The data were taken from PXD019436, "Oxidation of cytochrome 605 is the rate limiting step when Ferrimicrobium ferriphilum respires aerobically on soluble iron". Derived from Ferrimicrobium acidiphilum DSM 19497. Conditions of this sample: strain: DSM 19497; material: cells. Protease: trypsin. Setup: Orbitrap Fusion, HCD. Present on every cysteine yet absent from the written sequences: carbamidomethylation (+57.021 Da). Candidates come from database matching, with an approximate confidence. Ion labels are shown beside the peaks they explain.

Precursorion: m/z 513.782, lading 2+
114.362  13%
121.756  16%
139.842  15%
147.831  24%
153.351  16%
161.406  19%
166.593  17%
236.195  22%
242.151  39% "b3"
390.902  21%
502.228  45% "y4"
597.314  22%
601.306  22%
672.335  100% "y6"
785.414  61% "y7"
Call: AAVIAVPDDR [0.80]
Observed mass: 1025.549 Da